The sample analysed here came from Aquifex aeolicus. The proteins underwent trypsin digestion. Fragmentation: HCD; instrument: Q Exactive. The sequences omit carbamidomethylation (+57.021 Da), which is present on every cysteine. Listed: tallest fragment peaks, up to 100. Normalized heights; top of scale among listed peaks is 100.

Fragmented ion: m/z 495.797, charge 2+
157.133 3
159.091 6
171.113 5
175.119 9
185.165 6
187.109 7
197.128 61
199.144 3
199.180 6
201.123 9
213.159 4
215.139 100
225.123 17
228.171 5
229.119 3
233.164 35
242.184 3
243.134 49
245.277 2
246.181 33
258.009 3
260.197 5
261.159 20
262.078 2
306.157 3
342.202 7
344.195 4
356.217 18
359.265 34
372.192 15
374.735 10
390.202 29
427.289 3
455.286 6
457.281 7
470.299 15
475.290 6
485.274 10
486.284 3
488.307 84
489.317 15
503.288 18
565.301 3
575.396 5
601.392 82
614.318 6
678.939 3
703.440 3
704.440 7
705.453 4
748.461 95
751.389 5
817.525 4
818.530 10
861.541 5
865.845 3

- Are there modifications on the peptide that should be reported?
  No reportable modification.

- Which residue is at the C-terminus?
  Lysine (K).

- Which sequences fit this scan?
  1. ELFLELVK (99%)

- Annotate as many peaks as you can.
  215.139: a2; 748.461: y6; 488.307: y4; 601.392: y5; 243.134: b2; 233.164: int(LF-CO); 359.265: y3; 246.181: y2; 390.202: b3; 261.159: int(LF); 356.217: int(LEL); 503.288: b4; 225.123: b2-H2O; 372.192: b3-H2O; 470.299: y4-H2O; 485.274: b4-H2O; 374.735: y6^2; 342.202: int(ELV); 185.165: int(LV-CO); 455.286: int(LELV); 475.290: a4; 614.318: b5-H2O; 228.171: y2-H2O; 861.541: y7; 213.159: int(LV)

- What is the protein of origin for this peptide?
  Aminomethyltransferase (gcvT, O67441), residues 197 to 204.

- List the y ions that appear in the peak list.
  y2, y3, y4, y5, y6 and y7.